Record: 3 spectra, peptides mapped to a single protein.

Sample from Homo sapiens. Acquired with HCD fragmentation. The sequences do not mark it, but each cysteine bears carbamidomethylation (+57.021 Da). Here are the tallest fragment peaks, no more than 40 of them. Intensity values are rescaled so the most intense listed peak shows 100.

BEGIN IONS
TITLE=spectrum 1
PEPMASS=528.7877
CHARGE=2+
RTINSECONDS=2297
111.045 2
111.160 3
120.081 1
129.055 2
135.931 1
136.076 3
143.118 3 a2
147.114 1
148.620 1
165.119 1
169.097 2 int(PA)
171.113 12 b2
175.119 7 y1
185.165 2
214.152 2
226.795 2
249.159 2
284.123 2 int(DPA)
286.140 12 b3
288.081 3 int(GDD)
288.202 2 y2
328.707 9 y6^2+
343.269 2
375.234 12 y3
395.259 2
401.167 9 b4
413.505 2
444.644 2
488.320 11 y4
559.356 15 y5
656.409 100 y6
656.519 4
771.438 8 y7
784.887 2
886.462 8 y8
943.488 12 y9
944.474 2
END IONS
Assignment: LGDDPALSLR [high]

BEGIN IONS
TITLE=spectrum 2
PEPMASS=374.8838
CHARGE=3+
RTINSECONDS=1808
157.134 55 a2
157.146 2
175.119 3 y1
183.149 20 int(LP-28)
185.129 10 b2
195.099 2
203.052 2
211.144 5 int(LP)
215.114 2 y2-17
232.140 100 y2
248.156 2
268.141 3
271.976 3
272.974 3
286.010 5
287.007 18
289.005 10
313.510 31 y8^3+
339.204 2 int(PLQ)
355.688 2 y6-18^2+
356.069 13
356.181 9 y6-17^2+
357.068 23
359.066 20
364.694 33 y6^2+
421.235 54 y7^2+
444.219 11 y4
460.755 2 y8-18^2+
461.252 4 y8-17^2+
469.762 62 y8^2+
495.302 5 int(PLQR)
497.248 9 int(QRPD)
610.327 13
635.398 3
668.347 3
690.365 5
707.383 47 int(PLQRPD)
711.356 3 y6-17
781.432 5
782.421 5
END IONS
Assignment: ALPLQRPDGR [high]

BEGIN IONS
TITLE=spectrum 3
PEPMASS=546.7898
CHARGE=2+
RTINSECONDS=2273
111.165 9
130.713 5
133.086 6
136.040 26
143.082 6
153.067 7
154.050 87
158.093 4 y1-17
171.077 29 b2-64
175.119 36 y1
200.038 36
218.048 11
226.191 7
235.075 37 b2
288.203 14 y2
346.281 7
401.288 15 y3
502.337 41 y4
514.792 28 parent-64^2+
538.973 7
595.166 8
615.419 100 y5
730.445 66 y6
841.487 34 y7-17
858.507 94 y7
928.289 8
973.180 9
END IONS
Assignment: SM(ox)QDLTLIR [high]

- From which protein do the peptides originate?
  Receptor expression-enhancing protein 2 (REEP2, Q9BRK0).

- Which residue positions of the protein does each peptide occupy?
  SMQDLTLIR (150-158), ALPLQRPDGR (162-171), LGDDPALSLR (186-195).

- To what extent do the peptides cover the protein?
  29 of 252 residues covered (12%).